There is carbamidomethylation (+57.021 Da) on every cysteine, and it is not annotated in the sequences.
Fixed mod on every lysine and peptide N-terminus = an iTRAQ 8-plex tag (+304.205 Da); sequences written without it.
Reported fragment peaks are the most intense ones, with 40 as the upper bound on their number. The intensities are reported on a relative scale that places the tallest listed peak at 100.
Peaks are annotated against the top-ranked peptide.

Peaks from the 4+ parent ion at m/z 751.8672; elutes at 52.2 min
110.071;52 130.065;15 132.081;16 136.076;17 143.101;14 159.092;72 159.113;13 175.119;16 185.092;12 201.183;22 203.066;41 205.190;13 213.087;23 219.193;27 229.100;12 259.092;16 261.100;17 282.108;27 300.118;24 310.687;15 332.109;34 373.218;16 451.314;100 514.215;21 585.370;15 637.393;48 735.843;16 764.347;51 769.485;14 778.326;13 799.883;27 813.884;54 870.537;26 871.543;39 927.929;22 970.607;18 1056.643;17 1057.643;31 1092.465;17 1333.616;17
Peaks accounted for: immonium H = 110.071, immonium W = 159.092, internal-PD-CO = 185.092, internal-DS = 203.066, internal-PD = 213.087, internal-PM = 229.100, internal-PDS-H2O = 282.108, internal-PDS = 300.118, y2-NH3 2+ = 310.687, y1 = 451.314, internal-PDSVD = 514.215, y2 = 637.393, b10 2+ = 735.843, b11 2+ = 764.347, b4 = 778.326, b12 2+ = 813.884, b14 2+ = 927.929, b6 = 1092.465, b9 = 1333.616
Best candidate: CDSQ(-nh3)WQLGAHGVPMPDSVDWK
Chance of being right: 35%
Lower-ranked matches: none

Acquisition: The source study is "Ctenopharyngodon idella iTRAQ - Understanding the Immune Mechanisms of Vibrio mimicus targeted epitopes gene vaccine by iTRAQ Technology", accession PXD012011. Derived from Ctenopharyngodon idella. The sample was digested using trypsin. Instrument of acquisition: Q Exactive.